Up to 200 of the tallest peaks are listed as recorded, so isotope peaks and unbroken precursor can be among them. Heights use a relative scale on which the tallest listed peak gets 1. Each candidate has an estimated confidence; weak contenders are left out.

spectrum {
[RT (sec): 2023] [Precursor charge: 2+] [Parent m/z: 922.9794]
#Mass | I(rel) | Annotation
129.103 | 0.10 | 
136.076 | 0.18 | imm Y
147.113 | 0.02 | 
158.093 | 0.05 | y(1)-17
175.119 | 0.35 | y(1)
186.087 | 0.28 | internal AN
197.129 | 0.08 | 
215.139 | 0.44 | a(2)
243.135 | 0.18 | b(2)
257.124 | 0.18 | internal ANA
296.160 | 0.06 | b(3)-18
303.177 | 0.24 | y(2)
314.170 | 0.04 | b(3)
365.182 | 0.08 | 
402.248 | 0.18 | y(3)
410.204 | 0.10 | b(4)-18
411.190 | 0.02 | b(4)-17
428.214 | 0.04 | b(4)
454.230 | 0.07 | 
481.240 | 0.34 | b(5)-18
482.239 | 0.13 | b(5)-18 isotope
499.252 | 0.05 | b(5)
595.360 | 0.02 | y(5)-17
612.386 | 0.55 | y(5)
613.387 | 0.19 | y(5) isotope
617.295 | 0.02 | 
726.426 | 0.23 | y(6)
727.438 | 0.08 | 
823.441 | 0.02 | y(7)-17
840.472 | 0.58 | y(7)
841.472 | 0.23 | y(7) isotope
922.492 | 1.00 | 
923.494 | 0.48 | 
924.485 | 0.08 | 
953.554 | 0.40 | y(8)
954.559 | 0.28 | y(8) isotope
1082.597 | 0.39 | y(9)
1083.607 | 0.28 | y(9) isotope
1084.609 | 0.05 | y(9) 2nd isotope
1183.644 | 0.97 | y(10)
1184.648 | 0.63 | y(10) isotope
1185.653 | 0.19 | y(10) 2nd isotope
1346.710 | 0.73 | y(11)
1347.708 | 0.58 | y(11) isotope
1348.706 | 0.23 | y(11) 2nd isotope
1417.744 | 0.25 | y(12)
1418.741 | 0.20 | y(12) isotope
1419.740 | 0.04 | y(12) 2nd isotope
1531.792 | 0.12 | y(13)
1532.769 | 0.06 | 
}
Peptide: ELANAYTELNNPIVQR (prob. 0.99)
Modifications: none
Chemical formula: C80H129N23O27
Mass error: +0.8 ppm
Share of listed intensity explained: 83%
Bonds covered: 13 of 15
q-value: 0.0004
Protein: Lysine--tRNA ligase (LMXM_15_0230, E9AQ24)
Position in protein: 483-498
Observed mass: 1843.944 Da

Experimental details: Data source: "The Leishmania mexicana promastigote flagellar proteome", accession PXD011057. Organism: Leishmania mexicana MHOM/GT/2001/U1103. Sample conditions: run type: fraction series; time: promastigote stage; material: deflagellated cell bodies; extract: detergent-soluble (1% octylglucoside supernatant); fraction: gel slice 3. The proteins were cleaved with trypsin. Instrument used: Q Exactive.